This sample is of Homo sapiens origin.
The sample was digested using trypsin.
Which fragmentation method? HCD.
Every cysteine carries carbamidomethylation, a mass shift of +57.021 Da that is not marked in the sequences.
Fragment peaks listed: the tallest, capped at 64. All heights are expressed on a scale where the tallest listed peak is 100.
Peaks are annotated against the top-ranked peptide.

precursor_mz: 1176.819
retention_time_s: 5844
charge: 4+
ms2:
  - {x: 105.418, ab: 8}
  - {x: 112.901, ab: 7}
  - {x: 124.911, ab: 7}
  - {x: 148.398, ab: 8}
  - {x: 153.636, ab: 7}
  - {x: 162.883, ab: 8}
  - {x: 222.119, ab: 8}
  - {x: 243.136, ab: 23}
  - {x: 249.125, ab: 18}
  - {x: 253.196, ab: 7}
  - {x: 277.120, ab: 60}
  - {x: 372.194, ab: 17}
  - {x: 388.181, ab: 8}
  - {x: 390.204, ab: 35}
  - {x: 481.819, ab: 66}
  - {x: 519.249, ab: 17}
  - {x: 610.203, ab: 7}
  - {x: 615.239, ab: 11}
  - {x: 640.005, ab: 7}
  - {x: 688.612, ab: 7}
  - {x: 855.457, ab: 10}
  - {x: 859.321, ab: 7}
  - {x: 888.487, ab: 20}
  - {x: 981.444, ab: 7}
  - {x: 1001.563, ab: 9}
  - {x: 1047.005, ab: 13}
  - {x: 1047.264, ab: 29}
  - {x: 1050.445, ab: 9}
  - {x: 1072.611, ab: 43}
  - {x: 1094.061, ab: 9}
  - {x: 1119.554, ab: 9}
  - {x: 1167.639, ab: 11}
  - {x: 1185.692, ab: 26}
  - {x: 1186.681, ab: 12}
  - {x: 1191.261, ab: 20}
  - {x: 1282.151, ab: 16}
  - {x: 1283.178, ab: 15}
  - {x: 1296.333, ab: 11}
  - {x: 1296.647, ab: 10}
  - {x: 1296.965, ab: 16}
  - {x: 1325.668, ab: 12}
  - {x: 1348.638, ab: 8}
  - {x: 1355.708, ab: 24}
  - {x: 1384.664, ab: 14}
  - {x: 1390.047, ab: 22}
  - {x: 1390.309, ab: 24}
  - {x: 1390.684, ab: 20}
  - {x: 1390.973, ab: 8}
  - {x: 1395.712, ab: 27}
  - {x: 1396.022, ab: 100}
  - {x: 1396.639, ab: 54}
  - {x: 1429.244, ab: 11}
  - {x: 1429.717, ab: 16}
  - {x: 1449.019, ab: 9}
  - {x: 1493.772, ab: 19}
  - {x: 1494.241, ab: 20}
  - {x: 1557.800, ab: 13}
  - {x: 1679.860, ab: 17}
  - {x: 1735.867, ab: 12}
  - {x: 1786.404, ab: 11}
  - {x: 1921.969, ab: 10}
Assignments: y7+ 888.49 | y8+ 1001.56 | y9+ 1072.61 | y10+ 1185.69 | y21++ 1282.15 | y22++ 1355.71 | y23++ 1429.24 | y24++ 1493.77 | y25++ 1557.80 | y28++ 1735.87 | y29++ 1786.40 | y29+++ 1191.26 | y31+++ 1296.33 | y34+++ 1396.02 | b2+ 277.12 | b3+ 390.20 | b4+ 519.25 | b3-H2O+ 372.19 | a2+ 249.13 | internal LE 243.14
Call: EFLEPDSWETLDQQQ(+0.98)FFTEEELKEYENIIALQENELKK (55%); alternatively EFLEPDSWETLDQQ(+0.98)QFFTEEELKEYENIIALQENELKK (20%); alternatively EFLEPDSWETLDQQQFFTEEELKEYENIIALQENELKK selected as M+1 (10%); alternatively EFLEPDSWETLDQ(+0.98)QQFFTEEELKEYENIIALQENELKK (5%)
Organism: Homo sapiens
Measured neutral mass: 4703.247 Da